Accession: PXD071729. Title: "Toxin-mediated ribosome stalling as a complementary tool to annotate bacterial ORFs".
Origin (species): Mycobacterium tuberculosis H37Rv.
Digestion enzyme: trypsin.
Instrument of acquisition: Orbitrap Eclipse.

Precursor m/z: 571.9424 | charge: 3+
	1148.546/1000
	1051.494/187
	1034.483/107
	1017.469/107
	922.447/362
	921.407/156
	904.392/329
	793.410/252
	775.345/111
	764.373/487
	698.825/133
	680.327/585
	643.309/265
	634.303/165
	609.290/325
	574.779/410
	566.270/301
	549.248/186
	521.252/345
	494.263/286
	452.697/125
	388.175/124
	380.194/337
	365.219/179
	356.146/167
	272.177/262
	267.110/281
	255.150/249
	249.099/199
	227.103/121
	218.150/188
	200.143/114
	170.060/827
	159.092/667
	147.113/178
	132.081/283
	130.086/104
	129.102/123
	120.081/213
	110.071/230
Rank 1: WLEHPEELADEFAK 99%
Mods: none
Molecular formula: C79H112N18O25
Error: +0.4 ppm
Share of listed intensity explained: 76%
Cleavages seen: 12 of 13
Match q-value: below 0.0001
Taxon: Mycobacterium tuberculosis
Peak labels: imm H (110.07), imm F (120.08), y1-H2O (129.10), y1-NH3 (130.09), y1 (147.11), imm W (159.09), y2 (218.15), int PE (227.10), int EH-H2O (249.10), int EH (267.11), a2 (272.18), int PEE (356.15), y3 (365.22), int LEH (380.19), y4 (494.26), b4 (566.27), y10^2+ (574.78), y5 (609.29), y11-H2O^2+ (634.30), y11^2+ (643.31), y6 (680.33), y12-H2O^2+ (698.83), y13^2+ (764.37), b13-H2O^2+ (775.35), y7 (793.41), b7 (921.41), y8 (922.45), b8 (1034.48), y9 (1051.49), y10 (1148.55)